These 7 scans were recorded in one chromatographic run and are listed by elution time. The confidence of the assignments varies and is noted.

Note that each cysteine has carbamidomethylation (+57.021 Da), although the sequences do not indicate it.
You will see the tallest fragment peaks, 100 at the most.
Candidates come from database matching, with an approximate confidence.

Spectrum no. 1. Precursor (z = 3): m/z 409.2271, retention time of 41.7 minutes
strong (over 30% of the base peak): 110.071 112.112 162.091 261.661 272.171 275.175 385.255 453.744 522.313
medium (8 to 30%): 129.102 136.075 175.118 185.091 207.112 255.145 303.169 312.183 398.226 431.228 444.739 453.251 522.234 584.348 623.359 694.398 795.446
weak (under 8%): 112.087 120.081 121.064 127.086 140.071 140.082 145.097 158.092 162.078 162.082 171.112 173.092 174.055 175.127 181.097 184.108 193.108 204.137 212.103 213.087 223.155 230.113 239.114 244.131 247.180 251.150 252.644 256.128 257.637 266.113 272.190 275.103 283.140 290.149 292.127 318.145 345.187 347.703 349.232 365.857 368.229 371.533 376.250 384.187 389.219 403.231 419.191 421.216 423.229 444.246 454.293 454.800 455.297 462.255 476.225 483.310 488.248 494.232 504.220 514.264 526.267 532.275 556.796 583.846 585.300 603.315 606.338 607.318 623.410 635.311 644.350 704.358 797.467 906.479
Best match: [Delta:H(2)C(2)]-IYQTATHLPR (0.85)
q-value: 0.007; Order not fixed by the main ion series: I1-Y2
Peak annotations: 275.175 [a2] | 272.171 [y2] | 110.071 [Imm-H] | 385.255 [y3] | 112.112 [a1] | 261.661 [y4(2+)] | 522.313 [y4] | 453.744 [y8-NH3(2+)] | 175.118 [y1] | 694.398 [y6] | 795.446 [y7] | 623.359 [y5] | 453.251 [y8-H2O(2+)] | 303.169 [b2] | 136.075 [Imm-Y] | 431.228 [b3] | 255.145 [y2-NH3] | 312.183 [y5(2+)] | 398.226 [y7(2+)] | 145.097 [int TA-CO] | 514.264 [b4-H2O] | 532.275 [b4] | 212.103 [int QT-H2O] | 251.150 [int HL] | 347.703 [y6(2+)] | 230.113 [int QT] | 239.114 [int TH] | 462.255 [y8(2+)] | 585.300 [b5-H2O] | 223.155 [int HL-CO] | 112.087 [Imm-R-NH3] | 389.219 [y7-H2O(2+)] | 158.092 [y1-NH3] | 173.092 [int TA] | 368.229 [y3-NH3] | 421.216 [b7(2+)] | 906.479 [y8-NH3] | 606.338 [y5-NH3] | 704.358 [b6] | 603.315 [b5] | 292.127 [int YQ]

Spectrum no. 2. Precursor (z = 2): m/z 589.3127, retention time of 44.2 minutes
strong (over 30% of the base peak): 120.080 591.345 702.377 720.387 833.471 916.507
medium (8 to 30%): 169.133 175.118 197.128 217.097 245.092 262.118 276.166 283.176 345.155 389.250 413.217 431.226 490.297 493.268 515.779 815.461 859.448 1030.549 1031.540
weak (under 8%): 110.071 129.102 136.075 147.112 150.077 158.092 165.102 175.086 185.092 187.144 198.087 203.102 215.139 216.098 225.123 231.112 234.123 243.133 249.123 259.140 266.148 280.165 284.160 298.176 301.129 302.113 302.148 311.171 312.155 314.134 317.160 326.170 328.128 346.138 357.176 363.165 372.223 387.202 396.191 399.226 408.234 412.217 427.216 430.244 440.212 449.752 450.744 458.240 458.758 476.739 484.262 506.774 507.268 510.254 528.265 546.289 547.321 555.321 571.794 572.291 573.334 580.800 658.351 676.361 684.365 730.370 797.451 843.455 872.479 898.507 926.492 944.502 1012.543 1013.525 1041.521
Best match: FNTLE[Dehydrated]TTLTR (0.70); alternatively FNTLET[Dehydrated]TLTR (0.20)
Peak annotations for the first candidate: 120.080 [Imm-F] | 591.345 [y5] | 702.377 [y6] | 916.507 [y8] | 490.297 [y4] | 262.118 [b2] | 197.128 [int LE[Dehydrated]-CO] | 1030.549 [y9] | 515.779 [y9(2+)] | 175.118 [y1] | 815.461 [y7] | 345.155 [b3-H2O] | 245.092 [b2-NH3] | 389.250 [y3] | 276.166 [y2] | 458.758 [y8(2+)] | 449.752 [y8-H2O(2+)] | 326.170 [int TLE[Dehydrated]] | 187.144 [int TL-CO] | 580.800 [parent-NH3(2+)] | 215.139 [int TL] | 573.334 [y5-H2O] | 1013.525 [y9-NH3] | 259.140 [y2-NH3] | 684.365 [y6-H2O] | 363.165 [b3] | 346.138 [b3-NH3] | 506.774 [y9-H2O(2+)] | 507.268 [y9-NH3(2+)] | 440.212 [int NTLE[Dehydrated]] | 158.092 [y1-NH3] | 408.234 [y7(2+)] | 216.098 [int NT] | 234.123 [a2] | 198.087 [int NT-H2O] | 797.451 [y7-H2O] | 203.102 [int TT] | 225.123 [int LE[Dehydrated]] | 314.134 [int E[Dehydrated]TT] | 185.092 [int TT-H2O] | 372.223 [y3-NH3] | 427.216 [int TLE[Dehydrated]T] | 458.240 [b4-H2O] | 399.226 [y7-H2O(2+)] | 1012.543 [y9-H2O]

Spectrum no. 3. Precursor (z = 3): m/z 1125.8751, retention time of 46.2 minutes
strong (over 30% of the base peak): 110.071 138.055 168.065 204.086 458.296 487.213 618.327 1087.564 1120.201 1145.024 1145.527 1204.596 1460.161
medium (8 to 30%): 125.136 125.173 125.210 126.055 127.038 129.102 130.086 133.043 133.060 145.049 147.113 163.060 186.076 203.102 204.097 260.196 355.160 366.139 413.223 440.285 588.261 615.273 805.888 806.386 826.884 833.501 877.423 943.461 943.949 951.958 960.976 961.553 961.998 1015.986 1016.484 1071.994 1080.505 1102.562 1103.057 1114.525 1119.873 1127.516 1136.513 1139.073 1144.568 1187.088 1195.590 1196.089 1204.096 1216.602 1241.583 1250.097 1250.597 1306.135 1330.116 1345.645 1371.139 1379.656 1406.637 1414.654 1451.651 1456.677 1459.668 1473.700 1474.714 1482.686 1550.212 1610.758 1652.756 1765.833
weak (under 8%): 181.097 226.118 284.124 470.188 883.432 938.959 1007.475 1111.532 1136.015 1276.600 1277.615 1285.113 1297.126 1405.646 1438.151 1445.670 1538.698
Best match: QQRPPLLQQCCNELHQEEPLCVCPTLK (0.99)
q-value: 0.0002; Order not fixed by the main ion series: Q1-R3, P4-L7, Q9-E13, P19-L20, P24-T25
Peak annotations: 1120.201 [parent-NH3(3+)] | 458.296 [y4] | 1145.527 [b18(2+) 13C] | 1087.564 [y9] | 1145.024 [b18(2+)] | 618.327 [y5] | 1460.161 [b23(2+) 13C] | 110.071 [Imm-H] | 1136.513 [b18-NH3(2+)] | 1016.484 [b16(2+) 13C] | 1474.714 [y12 13C] | 1345.645 [y11] | 806.386 [y13(2+) 13C] | 951.958 [b15(2+)] | 147.113 [y1] | 413.223 [b3] | 1119.873 [parent-H2O(3+)] | 1250.597 [b20(2+) 13C] | 1216.602 [y10] | 133.043 [Imm-C(cam)] | 1473.700 [y12] | 1080.505 [b17(2+)] | 1015.986 [b16(2+)] | 805.888 [y13(2+)] | 877.423 [y7] | 1379.656 [b22(2+)] | 1610.758 [y13] | 1765.833 [b14] | 260.196 [y2] | 1071.994 [b17-NH3(2+)] | 129.102 [y1-H2O] | 1241.583 [b20-NH3(2+)] | 1652.756 [b13] | 1456.677 [y12-NH3] | 1459.668 [b23(2+)] | 130.086 [y1-NH3] | 1250.097 [b20(2+)] | 826.884 [b13(2+)] | 440.285 [y4-H2O] | 833.501 [b7] | 1371.139 [b22-NH3(2+)] | 1330.116 [b21(2+)] | 1550.212 [b25-NH3(2+)] | 961.553 [b8] | 1007.475 [b16-NH3(2+)] | 883.432 [b14(2+)] | 1136.015 [b18-H2O(2+)]

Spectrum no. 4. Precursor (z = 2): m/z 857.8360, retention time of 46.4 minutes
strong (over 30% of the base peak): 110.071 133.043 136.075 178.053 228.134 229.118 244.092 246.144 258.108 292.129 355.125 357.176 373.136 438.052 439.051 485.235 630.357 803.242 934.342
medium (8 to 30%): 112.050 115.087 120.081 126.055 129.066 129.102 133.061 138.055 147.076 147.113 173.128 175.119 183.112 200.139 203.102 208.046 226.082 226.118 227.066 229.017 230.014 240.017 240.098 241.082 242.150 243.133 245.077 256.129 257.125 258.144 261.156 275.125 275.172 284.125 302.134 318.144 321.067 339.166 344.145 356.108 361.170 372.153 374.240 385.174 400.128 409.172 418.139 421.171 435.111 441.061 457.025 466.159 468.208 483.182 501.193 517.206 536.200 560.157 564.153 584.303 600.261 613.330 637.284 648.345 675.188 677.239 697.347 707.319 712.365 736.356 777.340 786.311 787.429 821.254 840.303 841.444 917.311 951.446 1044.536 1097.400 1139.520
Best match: EQCCNELYQEDQV (0.99)
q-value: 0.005; Order not fixed by the main ion series: E1-Q2, C4-E6, Q9-E10, Q12-V13
Peak annotations: 136.075 [Imm-Y] | 803.242 [b6-H2O] | 229.118 [y2-NH3] | 228.134 [y2-H2O] | 373.136 [int QED] | 355.125 [int QED-H2O] | 357.176 [int NEL] | 934.342 [b7] | 258.108 [b2] | 246.144 [y2] | 133.043 [Imm-C(cam)] | 240.098 [b2-H2O] | 400.128 [b3-H2O] | 821.254 [b6] | 675.188 [b5-NH3] | 536.200 [int YQED] | 564.153 [int CCNE] | 344.145 [y3-NH3] | 501.193 [int QEDQ] | 600.261 [y5-H2O] | 435.111 [int CCN] | 917.311 [b7-NH3] | 421.171 [int YQE] | 339.166 [int NEL-H2O] | 418.139 [b3] | 241.082 [b2-NH3] | 1097.400 [b8] | 517.206 [int CNEL] | 560.157 [b4-H2O] | 361.170 [y3]

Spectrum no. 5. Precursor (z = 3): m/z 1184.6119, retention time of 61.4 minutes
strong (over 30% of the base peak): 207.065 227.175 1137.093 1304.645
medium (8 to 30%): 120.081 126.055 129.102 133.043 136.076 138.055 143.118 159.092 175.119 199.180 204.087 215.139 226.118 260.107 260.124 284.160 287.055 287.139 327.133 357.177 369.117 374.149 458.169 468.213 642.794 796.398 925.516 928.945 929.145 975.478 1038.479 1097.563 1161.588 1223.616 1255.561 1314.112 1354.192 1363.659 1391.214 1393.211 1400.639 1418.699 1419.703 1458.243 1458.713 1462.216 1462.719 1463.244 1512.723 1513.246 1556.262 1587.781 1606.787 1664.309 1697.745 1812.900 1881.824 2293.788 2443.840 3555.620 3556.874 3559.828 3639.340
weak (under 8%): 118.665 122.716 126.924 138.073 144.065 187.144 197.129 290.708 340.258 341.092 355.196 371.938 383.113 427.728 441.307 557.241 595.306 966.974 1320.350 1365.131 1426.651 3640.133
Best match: ILLTSTSEVYGDPLIHPQPESYWGNVNPIGVR (0.90)
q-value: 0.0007; Order not fixed by the main ion series: Y10-D12, P13-I15, P17-Q18, P19-W23, G24-V31
Peak annotations: 1137.093 [y20(2+)] | 1304.645 [y23(2+)] | 227.175 [b2] | 1462.719 [y26(2+) 13C] | 1812.900 [y16] | 136.076 [Imm-Y] | 175.119 [y1] | 1606.787 [y29(2+)] | 199.180 [a2] | 1587.781 [y14] | 975.478 [y17(2+)] | 1354.192 [y24(2+)] | 1462.216 [y26(2+)] | 1556.262 [y28(2+)] | 1512.723 [y27(2+)] | 159.092 [Imm-W] | 1418.699 [y25(2+)] | 925.516 [y9] | 441.307 [b4] | 340.258 [b3] | 966.974 [y17-NH3(2+)]

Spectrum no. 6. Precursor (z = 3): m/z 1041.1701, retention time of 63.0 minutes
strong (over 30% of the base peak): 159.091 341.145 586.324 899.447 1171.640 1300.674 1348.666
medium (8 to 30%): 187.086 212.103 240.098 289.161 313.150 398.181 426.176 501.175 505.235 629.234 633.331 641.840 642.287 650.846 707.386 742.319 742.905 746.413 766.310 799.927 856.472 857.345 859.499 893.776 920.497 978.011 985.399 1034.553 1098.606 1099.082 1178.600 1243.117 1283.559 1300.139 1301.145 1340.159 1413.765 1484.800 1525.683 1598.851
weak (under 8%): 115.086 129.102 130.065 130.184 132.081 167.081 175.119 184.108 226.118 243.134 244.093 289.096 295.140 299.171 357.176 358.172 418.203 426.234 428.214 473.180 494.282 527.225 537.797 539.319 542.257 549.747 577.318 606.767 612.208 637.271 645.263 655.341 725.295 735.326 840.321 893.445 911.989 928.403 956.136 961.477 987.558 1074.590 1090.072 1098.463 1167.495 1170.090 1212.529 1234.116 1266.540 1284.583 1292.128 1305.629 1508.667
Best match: AIEVTGPDGAPVQGTSRGSAGGRGGFGGDGYGGR via the M+1 peak (0.50)
Peak annotations: 341.145 [y7(2+)] | 1212.529 [y13] | 175.119 [y1] | 606.767 [y13(2+)]

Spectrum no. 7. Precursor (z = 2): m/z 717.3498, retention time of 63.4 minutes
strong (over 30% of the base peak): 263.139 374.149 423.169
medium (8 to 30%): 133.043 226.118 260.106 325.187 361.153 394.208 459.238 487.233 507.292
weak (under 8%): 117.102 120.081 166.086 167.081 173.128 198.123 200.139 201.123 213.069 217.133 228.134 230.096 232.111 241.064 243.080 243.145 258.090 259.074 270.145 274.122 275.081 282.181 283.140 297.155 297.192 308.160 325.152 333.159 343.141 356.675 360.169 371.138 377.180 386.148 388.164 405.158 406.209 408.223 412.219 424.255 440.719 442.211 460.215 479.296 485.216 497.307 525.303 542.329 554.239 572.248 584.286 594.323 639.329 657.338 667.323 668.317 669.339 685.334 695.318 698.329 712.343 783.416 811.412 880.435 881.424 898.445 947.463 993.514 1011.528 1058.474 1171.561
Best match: VCNIPQVSICPF (0.99)
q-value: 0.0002; Order not fixed by the main ion series: V1-C2
Peak annotations: 263.139 [y2] | 374.149 [b3] | 423.169 [y3] | 260.106 [b2] | 325.187 [int NIP] | 226.118 [int PQ] | 133.043 [Imm-C(cam)] | 487.233 [b4] | 459.238 [a4] | 361.153 [int SIC] | 947.463 [y8] | 685.334 [int PQVSIC] | 405.158 [y3-H2O] | 412.219 [int PQVS] | 275.081 [int CN] | 811.412 [b7] | 712.343 [b6] | 388.164 [int CNI] | 525.303 [int PQVSI] | 258.090 [int CP] | 200.139 [int NI-CO] | 898.445 [b8] | 880.435 [b8-H2O] | 166.086 [y1] | 783.416 [a7] | 485.216 [int CNIP] | 232.111 [a2] | 201.123 [int SI] | 198.123 [int PQ-CO] | 584.286 [b5] | 343.141 [int SIC-H2O] | 230.096 [int CP-CO] | 173.128 [int SI-CO] | 228.134 [int NI] | 1171.561 [b10] | 274.122 [int IC] | 120.081 [Imm-F] | 1011.528 [b9] | 881.424 [b8-NH3] | 993.514 [b9-H2O] | 695.318 [b6-NH3]

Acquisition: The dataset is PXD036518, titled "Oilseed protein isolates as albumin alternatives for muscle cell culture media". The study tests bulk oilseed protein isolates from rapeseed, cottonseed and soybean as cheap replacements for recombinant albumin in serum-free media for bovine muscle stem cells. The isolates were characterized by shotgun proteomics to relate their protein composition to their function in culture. Experimental condition: organism: Brassica napus; material: rapeseed protein isolate; extract: alkaline extraction, acid precipitation, soluble at pH 7.2, ultrafiltration 3 kDa. The enzyme used for digestion was trypsin. MS instrument: Orbitrap Exploris 480 | fragmentation: HCD.